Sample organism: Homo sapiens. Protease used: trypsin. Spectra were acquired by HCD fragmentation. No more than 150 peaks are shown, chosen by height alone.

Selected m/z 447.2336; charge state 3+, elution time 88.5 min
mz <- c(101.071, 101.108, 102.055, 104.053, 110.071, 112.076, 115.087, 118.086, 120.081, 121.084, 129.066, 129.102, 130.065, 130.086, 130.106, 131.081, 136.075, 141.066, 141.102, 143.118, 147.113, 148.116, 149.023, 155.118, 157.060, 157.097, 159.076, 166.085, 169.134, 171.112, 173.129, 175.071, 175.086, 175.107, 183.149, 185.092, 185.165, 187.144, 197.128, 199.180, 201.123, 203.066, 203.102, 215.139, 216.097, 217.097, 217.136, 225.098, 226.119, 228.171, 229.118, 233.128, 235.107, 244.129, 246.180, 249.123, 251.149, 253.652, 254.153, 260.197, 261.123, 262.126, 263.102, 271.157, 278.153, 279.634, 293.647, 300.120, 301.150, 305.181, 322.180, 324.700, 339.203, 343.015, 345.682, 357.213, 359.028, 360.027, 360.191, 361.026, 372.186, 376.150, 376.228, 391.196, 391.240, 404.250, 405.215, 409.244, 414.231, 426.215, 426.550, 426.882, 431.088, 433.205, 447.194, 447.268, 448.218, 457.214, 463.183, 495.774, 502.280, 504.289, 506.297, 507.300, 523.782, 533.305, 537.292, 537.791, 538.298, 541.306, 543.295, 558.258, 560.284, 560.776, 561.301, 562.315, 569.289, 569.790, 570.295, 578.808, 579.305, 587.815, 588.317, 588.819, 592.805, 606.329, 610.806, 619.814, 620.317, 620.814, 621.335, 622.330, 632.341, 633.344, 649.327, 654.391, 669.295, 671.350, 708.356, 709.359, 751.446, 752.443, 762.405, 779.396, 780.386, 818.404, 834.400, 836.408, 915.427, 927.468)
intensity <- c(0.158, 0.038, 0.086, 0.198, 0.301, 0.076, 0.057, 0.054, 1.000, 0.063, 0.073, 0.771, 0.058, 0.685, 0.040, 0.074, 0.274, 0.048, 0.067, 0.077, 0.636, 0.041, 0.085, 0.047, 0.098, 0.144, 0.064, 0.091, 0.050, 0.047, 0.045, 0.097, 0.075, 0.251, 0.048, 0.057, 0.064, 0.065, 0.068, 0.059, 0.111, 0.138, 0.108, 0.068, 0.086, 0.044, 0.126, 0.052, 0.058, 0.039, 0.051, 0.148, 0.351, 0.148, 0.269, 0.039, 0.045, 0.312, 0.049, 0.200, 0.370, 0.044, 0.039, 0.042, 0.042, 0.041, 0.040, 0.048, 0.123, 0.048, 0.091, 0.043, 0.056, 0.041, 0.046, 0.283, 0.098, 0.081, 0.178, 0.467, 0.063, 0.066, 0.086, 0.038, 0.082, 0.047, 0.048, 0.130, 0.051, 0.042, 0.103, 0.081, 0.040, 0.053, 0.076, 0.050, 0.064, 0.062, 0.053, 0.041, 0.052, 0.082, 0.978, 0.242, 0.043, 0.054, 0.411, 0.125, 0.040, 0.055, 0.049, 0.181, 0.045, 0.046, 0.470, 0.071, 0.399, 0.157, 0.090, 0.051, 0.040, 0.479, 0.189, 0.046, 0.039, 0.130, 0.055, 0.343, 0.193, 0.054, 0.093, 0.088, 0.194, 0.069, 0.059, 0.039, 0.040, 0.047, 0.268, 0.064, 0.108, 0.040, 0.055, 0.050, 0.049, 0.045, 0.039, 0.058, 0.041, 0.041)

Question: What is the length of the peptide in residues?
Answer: Residue count: 12.

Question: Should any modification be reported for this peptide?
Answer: No modification to report.

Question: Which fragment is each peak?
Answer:
  147.11 y1+ +K
  246.18 y2+ +V
  409.24 y3+ +Y
  506.30 y4+ +P
  253.65 y4++
  708.36 y6+ +SD
  779.40 y7+ +A
  836.41 y8+ +G
  244.13 b2+ +KD
  357.21 b3+ +I
  561.30 b5+ +FG
  632.34 b6+ +A
  360.19 b7++ +S
  834.40 b8+ +D
  129.10 y1-H2O+
  130.09 y1-NH3+
  228.17 y2-H2O+
  818.40 y8-H2O+
  226.12 b2-H2O+
  339.20 b3-H2O+
  543.30 b5-H2O+
  101.11 a1+
  533.31 a5+
  216.10 GAS internal
  300.12 SDP internal
  376.15 DPY internal
  433.21 DIFG internal
  463.18 SDPY internal
  120.08 imm(F)
  136.08 imm(Y)
  121.08 imm(F) iso1
  130.11 y1-H2O+ iso1
  148.12 y1+ iso1
  254.15 y4++ iso1
  507.30 y4+ iso1
  633.34 b6+ iso1
  709.36 y6+ iso1

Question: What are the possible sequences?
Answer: KDIFGASDPYVK 99%

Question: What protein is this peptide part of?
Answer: E3 ubiquitin-protein ligase NEDD4-like (NEDD4L, Q96PU5), residues 35 to 46.